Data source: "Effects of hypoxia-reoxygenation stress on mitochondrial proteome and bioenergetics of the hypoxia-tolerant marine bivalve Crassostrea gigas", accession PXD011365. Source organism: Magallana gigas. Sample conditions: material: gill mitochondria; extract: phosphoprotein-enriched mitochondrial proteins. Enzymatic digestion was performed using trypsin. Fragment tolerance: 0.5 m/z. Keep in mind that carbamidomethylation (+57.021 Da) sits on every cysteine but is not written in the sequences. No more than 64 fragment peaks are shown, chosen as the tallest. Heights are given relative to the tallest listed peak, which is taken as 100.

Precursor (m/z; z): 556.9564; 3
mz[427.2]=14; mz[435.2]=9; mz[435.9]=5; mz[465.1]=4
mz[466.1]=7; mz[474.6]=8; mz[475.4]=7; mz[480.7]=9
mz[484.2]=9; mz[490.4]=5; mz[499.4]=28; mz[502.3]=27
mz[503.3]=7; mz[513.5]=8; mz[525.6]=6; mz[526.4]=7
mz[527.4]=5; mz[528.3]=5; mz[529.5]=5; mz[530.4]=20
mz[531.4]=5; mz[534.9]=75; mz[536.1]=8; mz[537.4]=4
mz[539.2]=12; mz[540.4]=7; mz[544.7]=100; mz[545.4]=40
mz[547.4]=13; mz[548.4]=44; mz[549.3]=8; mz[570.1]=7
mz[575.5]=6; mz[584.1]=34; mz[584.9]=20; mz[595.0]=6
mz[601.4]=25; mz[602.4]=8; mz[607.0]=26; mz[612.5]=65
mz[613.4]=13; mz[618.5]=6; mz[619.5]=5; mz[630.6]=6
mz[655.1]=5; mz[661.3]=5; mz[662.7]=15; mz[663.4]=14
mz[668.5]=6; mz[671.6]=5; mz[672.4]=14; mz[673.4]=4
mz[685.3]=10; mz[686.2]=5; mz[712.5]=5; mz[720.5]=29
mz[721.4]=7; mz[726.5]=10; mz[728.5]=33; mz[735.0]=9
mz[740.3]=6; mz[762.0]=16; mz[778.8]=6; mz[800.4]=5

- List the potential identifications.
  RPEDLEEQAVGNIAK (high, 99%)

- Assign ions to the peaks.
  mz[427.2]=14 n/a; mz[435.2]=9 b7 2+; mz[435.9]=5 n/a; mz[465.1]=4 n/a
mz[466.1]=7 n/a; mz[474.6]=8 n/a; mz[475.4]=7 n/a; mz[480.7]=9 n/a
mz[484.2]=9 n/a; mz[490.4]=5 n/a; mz[499.4]=28 b8 2+; mz[502.3]=27 y5
mz[503.3]=7 y5 M+1; mz[513.5]=8 n/a; mz[525.6]=6 n/a; mz[526.4]=7 n/a
mz[527.4]=5 n/a; mz[528.3]=5 n/a; mz[529.5]=5 n/a; mz[530.4]=20 n/a
mz[531.4]=5 n/a; mz[534.9]=75 b9 2+; mz[536.1]=8 n/a; mz[537.4]=4 n/a
mz[539.2]=12 n/a; mz[540.4]=7 n/a; mz[544.7]=100 n/a; mz[545.4]=40 n/a
mz[547.4]=13 n/a; mz[548.4]=44 n/a; mz[549.3]=8 n/a; mz[570.1]=7 n/a
mz[575.5]=6 n/a; mz[584.1]=34 b10 2+; mz[584.9]=20 n/a; mz[595.0]=6 n/a
mz[601.4]=25 y6; mz[602.4]=8 y6 M+1; mz[607.0]=26 n/a; mz[612.5]=65 n/a
mz[613.4]=13 n/a; mz[618.5]=6 n/a; mz[619.5]=5 n/a; mz[630.6]=6 n/a
mz[655.1]=5 n/a; mz[661.3]=5 n/a; mz[662.7]=15 n/a; mz[663.4]=14 n/a
mz[668.5]=6 n/a; mz[671.6]=5 n/a; mz[672.4]=14 y7; mz[673.4]=4 y7 M+1
mz[685.3]=10 n/a; mz[686.2]=5 n/a; mz[712.5]=5 n/a; mz[720.5]=29 n/a
mz[721.4]=7 n/a; mz[726.5]=10 b13 2+; mz[728.5]=33 n/a; mz[735.0]=9 n/a
mz[740.3]=6 b6; mz[762.0]=16 b14 2+; mz[778.8]=6 n/a; mz[800.4]=5 y8

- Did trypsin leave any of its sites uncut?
  Zero missed sites.

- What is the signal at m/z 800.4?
  m/z 800.4 is assigned as y8, that is, the last 8 residues (QAVGNIAK), charge 1+.

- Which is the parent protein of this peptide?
  DFDF domain-containing protein (A0A8W8J5Z8), residues 266 to 280 (other genes whose proteins hold it: 1).

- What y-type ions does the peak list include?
  y5, y6, y7 and y8.